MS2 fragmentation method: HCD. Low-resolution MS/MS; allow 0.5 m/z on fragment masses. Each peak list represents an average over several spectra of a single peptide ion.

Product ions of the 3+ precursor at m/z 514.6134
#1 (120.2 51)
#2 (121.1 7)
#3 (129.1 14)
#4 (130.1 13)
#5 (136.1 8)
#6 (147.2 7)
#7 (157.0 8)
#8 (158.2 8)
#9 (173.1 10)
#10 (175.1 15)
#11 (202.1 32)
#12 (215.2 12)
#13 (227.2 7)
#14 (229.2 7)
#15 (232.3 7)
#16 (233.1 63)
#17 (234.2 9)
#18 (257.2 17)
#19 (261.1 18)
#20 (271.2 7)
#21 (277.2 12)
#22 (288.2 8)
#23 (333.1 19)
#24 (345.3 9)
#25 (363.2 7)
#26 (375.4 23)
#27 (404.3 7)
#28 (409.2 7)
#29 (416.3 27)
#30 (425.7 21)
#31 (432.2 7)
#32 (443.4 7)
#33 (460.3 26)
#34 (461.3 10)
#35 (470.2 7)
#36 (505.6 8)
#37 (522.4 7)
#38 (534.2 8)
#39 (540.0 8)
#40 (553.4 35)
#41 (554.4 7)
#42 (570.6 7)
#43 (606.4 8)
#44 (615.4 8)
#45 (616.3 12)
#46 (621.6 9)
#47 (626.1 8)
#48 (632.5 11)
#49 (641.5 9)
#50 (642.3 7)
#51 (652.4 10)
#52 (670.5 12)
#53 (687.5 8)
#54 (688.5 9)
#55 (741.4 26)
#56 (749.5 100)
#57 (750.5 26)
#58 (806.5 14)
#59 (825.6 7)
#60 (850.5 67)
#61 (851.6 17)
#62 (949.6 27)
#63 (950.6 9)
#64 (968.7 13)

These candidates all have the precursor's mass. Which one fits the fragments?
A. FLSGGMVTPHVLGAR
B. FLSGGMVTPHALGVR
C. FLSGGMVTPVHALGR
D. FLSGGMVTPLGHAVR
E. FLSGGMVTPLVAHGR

The answer is FLSGGMVTPVHALGR, option C. Compare the matched b and y ions: 10 for A, 10 for B, 15 for C, 11 for D and 10 for E.

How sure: 0.99
Explained peaks:
- imm. F, 120.2
- y3^2, 173.1
- y1, 175.1
- y2-NH3, 215.2
- y2, 232.3
- a2, 233.1
- b2, 261.1
- y5^2, 277.2
- y3, 345.3
- y7^2, 375.4
- y4, 416.3
- y8^2, 425.7
- y5, 553.4
- y5 M+1, 554.4
- y13-H2O^2, 632.5
- y13^2, 641.5
- y6, 652.4
- y7, 749.5
- y7 M+1, 750.5
- y8, 850.5
- y8 M+1, 851.6
- y9, 949.6
- y9 M+1, 950.6